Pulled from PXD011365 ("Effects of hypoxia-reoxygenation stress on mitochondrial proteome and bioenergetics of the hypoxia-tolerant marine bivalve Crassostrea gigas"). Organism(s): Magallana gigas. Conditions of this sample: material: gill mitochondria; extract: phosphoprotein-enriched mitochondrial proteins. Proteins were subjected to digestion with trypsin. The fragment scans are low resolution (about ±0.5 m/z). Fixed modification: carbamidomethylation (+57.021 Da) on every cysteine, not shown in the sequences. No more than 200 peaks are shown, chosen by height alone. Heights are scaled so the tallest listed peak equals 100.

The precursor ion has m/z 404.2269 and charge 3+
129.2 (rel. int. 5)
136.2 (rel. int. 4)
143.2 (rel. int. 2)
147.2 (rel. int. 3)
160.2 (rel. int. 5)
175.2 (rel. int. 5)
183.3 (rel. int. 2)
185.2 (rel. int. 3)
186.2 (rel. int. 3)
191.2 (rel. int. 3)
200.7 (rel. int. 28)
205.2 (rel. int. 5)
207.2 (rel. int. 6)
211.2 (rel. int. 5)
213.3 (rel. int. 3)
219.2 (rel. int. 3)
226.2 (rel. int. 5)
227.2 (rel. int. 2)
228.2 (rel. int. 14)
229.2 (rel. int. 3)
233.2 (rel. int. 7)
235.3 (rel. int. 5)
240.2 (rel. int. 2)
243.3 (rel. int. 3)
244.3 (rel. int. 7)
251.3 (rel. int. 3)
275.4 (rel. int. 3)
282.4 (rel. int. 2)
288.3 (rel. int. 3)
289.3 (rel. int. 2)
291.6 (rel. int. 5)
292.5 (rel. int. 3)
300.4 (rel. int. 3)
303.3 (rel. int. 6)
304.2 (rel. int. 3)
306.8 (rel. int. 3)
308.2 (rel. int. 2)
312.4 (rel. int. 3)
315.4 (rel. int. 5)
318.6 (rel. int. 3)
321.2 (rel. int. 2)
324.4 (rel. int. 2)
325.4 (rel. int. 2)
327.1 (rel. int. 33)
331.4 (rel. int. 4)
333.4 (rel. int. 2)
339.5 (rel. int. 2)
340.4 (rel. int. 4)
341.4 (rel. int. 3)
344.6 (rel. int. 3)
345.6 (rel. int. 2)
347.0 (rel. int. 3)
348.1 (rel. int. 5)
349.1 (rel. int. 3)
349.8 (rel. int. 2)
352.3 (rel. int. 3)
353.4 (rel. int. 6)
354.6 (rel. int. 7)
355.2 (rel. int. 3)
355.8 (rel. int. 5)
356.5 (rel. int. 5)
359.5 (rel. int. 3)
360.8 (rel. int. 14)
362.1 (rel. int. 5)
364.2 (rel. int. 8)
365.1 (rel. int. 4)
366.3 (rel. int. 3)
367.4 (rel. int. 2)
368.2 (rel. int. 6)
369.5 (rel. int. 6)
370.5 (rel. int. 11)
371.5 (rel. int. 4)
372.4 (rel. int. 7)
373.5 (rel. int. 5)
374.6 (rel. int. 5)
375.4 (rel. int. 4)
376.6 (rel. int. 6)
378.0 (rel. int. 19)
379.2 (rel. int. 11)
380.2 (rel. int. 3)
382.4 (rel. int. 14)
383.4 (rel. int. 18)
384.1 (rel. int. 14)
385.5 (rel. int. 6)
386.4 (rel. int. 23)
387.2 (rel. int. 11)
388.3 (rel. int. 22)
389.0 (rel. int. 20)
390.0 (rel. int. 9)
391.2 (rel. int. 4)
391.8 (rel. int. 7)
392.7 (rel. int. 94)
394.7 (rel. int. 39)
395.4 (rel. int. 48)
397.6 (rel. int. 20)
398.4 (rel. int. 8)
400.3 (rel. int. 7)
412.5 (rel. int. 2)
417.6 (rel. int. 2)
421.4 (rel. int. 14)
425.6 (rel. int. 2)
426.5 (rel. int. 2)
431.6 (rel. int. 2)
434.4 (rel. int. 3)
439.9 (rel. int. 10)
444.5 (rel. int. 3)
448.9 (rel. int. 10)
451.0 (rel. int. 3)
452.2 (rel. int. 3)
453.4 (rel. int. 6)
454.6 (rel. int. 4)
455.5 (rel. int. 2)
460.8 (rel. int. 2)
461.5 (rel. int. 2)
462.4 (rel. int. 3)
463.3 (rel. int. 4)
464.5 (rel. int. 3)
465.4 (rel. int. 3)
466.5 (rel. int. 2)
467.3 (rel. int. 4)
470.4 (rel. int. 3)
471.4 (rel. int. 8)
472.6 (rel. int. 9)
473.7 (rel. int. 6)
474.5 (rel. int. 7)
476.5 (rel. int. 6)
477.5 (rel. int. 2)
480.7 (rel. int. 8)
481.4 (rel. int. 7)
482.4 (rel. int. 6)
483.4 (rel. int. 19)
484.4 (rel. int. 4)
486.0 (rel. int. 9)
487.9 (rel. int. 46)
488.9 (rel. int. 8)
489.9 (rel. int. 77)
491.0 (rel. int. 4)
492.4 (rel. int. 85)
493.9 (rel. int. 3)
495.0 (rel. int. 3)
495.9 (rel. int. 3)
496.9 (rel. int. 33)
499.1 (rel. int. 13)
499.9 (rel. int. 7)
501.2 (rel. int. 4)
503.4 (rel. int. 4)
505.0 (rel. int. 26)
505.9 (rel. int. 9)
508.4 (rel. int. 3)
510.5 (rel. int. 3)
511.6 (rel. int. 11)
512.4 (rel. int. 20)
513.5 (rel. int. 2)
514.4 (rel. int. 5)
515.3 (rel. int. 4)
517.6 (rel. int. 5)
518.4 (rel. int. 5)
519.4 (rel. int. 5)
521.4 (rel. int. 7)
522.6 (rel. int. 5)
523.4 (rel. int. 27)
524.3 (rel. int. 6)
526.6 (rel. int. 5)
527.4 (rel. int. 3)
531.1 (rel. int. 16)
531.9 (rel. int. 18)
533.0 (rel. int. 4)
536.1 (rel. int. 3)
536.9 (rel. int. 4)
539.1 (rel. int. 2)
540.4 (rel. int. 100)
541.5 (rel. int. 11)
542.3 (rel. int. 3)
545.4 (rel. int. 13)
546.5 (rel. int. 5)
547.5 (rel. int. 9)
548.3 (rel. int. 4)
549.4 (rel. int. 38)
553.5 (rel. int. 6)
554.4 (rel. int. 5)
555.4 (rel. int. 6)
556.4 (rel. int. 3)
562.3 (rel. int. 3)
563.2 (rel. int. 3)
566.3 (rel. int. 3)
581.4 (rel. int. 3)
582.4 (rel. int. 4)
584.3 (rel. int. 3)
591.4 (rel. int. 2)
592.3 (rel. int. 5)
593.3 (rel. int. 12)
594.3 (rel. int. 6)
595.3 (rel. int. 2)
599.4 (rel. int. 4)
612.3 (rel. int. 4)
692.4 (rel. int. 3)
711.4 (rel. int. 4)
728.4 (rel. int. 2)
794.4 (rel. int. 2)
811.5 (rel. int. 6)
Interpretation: MTHLEQVKPK (prob. 95%)
Modified residues: none
Calculated monoisotopic mass: 1209.6540 Da
Error: +4.0 ppm
Matched intensity: 17%
Bonds covered: 6 of 9
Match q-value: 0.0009
Neutral mass: 1209.659 Da
Explained peaks: 200.7 (y5^3), 327.1 (y8^3), 360.8 (y9^3), 421.4 (y7^2), 471.4 (y4), 483.4 (b4), 489.9 (y8^2), 540.4 (y9^2), 612.3 (b5)